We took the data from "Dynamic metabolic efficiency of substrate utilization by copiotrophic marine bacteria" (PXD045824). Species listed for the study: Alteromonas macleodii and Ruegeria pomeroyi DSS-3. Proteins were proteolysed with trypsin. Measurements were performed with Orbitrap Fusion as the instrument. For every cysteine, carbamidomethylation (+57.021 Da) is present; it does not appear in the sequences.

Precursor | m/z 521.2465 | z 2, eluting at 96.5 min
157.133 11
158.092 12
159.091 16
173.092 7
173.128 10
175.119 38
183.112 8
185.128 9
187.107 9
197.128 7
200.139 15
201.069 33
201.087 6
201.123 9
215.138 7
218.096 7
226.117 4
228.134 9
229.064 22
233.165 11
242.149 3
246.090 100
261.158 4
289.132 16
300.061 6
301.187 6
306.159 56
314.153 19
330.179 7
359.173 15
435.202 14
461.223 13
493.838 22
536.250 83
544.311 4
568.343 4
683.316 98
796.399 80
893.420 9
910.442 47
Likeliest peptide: MNLFTEMR
Estimated confidence: very strong
Formula: C44H72N12O13S2
Monoisotopic mass: 1040.4783 Da
Precursor mass error: +0.1 ppm
Matched intensity: 74%
Cleavages seen: 7 of 7
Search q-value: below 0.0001
From protein: Arginine--tRNA ligase (argS, Q5LQI6)
Fragment annotation:
| m/z | ion |
|---|---|
| 158.092 | y1-NH3 |
| 175.119 | y1 |
| 200.139 | NL-CO internal |
| 218.096 | a2 |
| 228.134 | NL internal |
| 229.064 | b2-NH3 |
| 233.165 | LF-CO internal |
| 246.090 | b2 |
| 261.158 | LF internal |
| 289.132 | y2-NH3 |
| 306.159 | y2 |
| 359.173 | b3 |
| 435.202 | y3 |
| 536.250 | y4 |
| 683.316 | y5 |
| 796.399 | y6 |
| 893.420 | y7-NH3 |
| 910.442 | y7 |